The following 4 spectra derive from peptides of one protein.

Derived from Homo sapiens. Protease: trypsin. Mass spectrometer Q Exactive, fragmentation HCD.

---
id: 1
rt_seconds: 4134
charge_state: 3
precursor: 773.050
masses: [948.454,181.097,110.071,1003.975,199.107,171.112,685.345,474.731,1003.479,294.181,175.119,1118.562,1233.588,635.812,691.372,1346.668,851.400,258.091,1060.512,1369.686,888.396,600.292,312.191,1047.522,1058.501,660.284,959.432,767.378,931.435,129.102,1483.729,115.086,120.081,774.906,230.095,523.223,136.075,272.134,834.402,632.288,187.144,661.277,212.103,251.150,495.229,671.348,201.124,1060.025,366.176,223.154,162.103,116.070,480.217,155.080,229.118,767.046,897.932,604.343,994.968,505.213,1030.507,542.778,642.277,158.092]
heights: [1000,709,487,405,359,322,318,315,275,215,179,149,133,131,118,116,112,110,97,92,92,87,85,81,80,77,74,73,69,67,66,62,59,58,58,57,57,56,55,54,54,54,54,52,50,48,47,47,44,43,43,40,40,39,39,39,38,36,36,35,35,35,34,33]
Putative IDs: {"PTLPNSSHHLDAVPC(cam)STTINR": "confident, 99%"}
Identified fragments:
- immonium H, 110.07
- y1-NH3, 158.09
- a2, 171.11
- y1, 175.12
- b2-H2O, 181.10
- b2, 199.11
- internal-LD-CO, 201.12
- internal-PN, 212.10
- internal-HL-CO, 223.15
- internal-LD, 229.12
- internal-PC(cam)-CO, 230.10
- internal-HL, 251.15
- internal-PC(cam), 258.09
- y2-NH3, 272.13
- b3-H2O, 294.18
- b3, 312.19
- internal-HLD, 366.18
- y8 2+, 474.73
- internal-PNSSH, 523.22
- b10 2+, 542.78
- b11 2+, 600.29
- y5, 604.34
- b12 2+, 635.81
- internal-PNSSHH, 660.28
- b13 2+, 685.35
- y6, 691.37
- precursor-H2O 3+, 767.05
- precursor-NH3 3+, 767.38
- b8, 834.40
- y7, 851.40
- y16 2+, 897.93
- y8-NH3, 931.44
- y8, 948.45
- y18-NH3 2+, 994.97
- y18 2+, 1003.48
- y18 2+ M+1, 1003.98
- y9, 1047.52
- y19 2+, 1060.03
- y10, 1118.56
- y11, 1233.59
- y12, 1346.67
- b13, 1369.69
- y13, 1483.73

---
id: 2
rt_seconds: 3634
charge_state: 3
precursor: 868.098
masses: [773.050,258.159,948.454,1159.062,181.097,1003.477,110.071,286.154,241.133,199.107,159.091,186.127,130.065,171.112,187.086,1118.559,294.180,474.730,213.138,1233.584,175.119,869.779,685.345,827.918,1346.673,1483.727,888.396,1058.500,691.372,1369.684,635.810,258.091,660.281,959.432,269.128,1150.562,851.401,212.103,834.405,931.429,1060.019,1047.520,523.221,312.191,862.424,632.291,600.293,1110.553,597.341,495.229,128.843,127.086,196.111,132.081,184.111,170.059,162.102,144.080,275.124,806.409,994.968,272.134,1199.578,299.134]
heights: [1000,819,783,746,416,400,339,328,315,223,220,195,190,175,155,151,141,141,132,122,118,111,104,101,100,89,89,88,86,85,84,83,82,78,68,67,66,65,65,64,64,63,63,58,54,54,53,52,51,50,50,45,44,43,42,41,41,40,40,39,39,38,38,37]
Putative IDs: {"WVPTLPNSSHHLDAVPC(cam)STTINR": "confident, 99%"}
Identified fragments:
- immonium H, 110.07
- immonium W, 159.09
- internal-AV, 171.11
- y1, 175.12
- internal-PT-H2O, 181.10
- internal-PT, 199.11
- internal-PN, 212.10
- internal-PC(cam), 258.09
- a2, 258.16
- y2-NH3, 272.13
- internal-HH, 275.12
- b2, 286.15
- internal-PTL-H2O, 294.18
- internal-PNS, 299.13
- internal-PTL, 312.19
- y8 2+, 474.73
- internal-PNSSH, 523.22
- b5, 597.34
- internal-PNSSHH, 660.28
- y6, 691.37
- y21 3+, 773.05
- b15 2+, 827.92
- y7, 851.40
- precursor-NH3 3+, 862.42
- y8-NH3, 931.43
- y8, 948.45
- y18-NH3 2+, 994.97
- y18 2+, 1003.48
- y9, 1047.52
- y19 2+, 1060.02
- y10, 1118.56
- y21-NH3 2+, 1150.56
- y21 2+, 1159.06
- y11, 1233.58
- y12, 1346.67
- y13, 1483.73

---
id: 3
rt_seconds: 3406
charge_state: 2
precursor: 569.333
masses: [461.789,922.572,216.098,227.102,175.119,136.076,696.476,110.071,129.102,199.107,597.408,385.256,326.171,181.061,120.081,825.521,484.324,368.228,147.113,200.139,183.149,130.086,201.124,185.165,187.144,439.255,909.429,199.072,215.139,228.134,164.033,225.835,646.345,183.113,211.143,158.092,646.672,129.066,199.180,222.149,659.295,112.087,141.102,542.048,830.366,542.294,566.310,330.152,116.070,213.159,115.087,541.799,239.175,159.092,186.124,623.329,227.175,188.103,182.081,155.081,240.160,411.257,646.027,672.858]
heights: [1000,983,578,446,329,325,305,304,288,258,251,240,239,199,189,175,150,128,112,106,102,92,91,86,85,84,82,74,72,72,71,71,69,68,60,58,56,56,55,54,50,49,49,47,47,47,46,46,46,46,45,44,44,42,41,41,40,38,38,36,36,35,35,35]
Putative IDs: {"SQPEVLVPIR": "confident, 99%"}
Identified fragments:
- immonium R-NH3, 112.09
- y1-NH3, 158.09
- y1, 175.12
- internal-PI-CO, 183.15
- internal-VL-CO, 185.17
- a2, 188.10
- b2-NH3, 199.07
- internal-PE-CO, 199.11
- internal-PI, 211.14
- internal-VL, 213.16
- b2, 216.10
- internal-PE, 227.10
- internal-PEV, 326.17
- y3-NH3, 368.23
- y3, 385.26
- internal-PEVL, 439.26
- y8 2+, 461.79
- y4, 484.32
- y5, 597.41
- y6, 696.48
- y7, 825.52
- y8, 922.57

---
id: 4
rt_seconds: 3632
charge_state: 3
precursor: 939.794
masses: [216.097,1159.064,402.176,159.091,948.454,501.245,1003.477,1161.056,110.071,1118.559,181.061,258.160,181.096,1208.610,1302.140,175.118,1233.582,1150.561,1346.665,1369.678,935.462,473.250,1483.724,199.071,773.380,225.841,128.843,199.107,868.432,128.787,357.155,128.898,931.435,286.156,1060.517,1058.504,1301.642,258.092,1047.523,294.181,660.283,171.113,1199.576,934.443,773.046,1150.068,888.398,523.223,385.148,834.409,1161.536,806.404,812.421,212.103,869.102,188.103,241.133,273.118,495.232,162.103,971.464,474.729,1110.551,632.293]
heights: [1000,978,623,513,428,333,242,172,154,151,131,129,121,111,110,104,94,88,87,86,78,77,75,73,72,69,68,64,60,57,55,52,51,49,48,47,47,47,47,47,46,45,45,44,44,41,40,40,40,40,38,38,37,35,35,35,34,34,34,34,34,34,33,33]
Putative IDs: {"SQWVPTLPNSSHHLDAVPC(cam)STTINR": "confident, 99%"}
Identified fragments:
- immonium H, 110.07
- immonium W, 159.09
- internal-AV, 171.11
- y1, 175.12
- internal-PT-H2O, 181.10
- a2, 188.10
- b2-NH3, 199.07
- internal-PT, 199.11
- internal-PN, 212.10
- b2, 216.10
- internal-PC(cam), 258.09
- internal-WV-CO, 258.16
- internal-WV, 286.16
- internal-VPC(cam), 357.16
- b3-NH3, 385.15
- b3, 402.18
- a4, 473.25
- y8 2+, 474.73
- b4, 501.25
- internal-PNSSH, 523.22
- internal-PNSSHH, 660.28
- b7, 812.42
- y8-NH3, 931.44
- b17 2+, 935.46
- y8, 948.45
- y18 2+, 1003.48
- y9, 1047.52
- b10, 1110.55
- y10, 1118.56
- y21-H2O 2+, 1150.07
- y21-NH3 2+, 1150.56
- y21 2+, 1159.06
- b22-H2O 2+, 1199.58
- y22 2+, 1208.61
- y11, 1233.58
- y23 2+, 1301.64
- y23 2+ M+1, 1302.14
- y12, 1346.67
- y13, 1483.72

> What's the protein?
SWI/SNF-related matrix-associated actin-dependent regulator of chromatin subfamily B member 1 (SMARCB1, Q12824).

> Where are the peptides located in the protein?
SQWVPTLPNSSHHLDAVPCSTTINR (129-153), WVPTLPNSSHHLDAVPCSTTINR (131-153), PTLPNSSHHLDAVPCSTTINR (133-153), SQPEVLVPIR (181-190).

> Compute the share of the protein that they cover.
9% coverage, from 35 of 385 residues.